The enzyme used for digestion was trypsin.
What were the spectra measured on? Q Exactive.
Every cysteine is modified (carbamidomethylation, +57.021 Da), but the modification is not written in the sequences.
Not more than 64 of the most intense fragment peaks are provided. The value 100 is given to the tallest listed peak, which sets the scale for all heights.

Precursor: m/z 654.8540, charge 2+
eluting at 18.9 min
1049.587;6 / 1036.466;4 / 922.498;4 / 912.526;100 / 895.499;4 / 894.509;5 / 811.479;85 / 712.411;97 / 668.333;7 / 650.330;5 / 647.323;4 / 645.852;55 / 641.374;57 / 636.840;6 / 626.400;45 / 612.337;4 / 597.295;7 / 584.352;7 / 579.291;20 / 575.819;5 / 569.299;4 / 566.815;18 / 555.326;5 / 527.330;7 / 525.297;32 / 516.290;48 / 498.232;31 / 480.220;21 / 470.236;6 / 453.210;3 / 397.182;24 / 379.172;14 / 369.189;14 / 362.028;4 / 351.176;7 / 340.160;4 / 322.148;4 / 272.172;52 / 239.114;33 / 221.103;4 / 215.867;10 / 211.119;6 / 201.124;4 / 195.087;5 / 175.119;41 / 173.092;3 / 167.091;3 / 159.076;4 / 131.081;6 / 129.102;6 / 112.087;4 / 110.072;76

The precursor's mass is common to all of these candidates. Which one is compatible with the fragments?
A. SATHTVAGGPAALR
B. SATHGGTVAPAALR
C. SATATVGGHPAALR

Answer A: SATHTVAGGPAALR.

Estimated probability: 0.99
Marked peaks: immonium H at 110.072, immonium R-NH3 at 112.087, a2 at 131.081, b2 at 159.076, internal-AT at 173.092, y1 at 175.119, internal-TV at 201.124, internal-TH-CO at 211.119, internal-TH-H2O at 221.103, internal-TH at 239.114, internal-THT at 340.160, a4 at 369.189, b4-H2O at 379.172, b4 at 397.182, a5 at 470.236, b5-H2O at 480.220, b5 at 498.232, y11-H2O²⁺ at 516.290, y11²⁺ at 525.297, y5 at 527.330, y12-H2O²⁺ at 566.815, y12²⁺ at 575.819, b6-H2O at 579.291, y6 at 584.352, b6 at 597.295, y7 at 641.374, p-H2O²⁺ at 645.852, b7-H2O at 650.330, b7 at 668.333, y8 at 712.411, y9 at 811.479, y10-H2O at 894.509, y10-NH3 at 895.499, y10 at 912.526, y11 at 1049.587